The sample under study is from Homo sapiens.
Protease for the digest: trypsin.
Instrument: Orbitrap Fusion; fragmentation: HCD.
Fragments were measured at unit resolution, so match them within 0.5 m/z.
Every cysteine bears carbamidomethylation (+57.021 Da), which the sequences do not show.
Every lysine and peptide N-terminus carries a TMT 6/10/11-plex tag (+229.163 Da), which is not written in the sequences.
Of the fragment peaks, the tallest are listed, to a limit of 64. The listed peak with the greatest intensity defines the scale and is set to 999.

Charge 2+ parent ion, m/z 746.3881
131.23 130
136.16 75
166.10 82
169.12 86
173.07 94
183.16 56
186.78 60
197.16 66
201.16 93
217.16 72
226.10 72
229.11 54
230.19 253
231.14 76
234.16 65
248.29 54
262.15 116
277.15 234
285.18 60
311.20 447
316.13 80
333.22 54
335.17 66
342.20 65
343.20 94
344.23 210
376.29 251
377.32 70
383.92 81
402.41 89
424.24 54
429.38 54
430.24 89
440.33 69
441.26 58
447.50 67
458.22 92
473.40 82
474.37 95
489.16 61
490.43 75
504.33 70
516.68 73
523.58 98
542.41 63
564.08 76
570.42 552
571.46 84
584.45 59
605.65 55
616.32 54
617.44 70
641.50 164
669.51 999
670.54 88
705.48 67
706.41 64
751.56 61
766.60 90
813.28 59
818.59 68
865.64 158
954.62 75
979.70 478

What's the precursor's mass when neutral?
Evaluating 2 × (m/z − 1.00728) gives 1490.762 Da.

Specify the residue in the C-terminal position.
Phenylalanine [F].

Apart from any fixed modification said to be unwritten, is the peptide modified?
No, none.

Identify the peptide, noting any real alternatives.
NPEVPVNFAEF (prob. 0.99)

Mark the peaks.
y1 = 166.10 | y2-18 = 277.15 | b1 = 344.23 | a3 = 542.41 | b3 = 570.42 | b3 M+1 = 571.46 | a4 = 641.50 | b4 = 669.51 | b4 M+1 = 670.54 | b5 = 766.60 | b6 = 865.64 | b7 = 979.70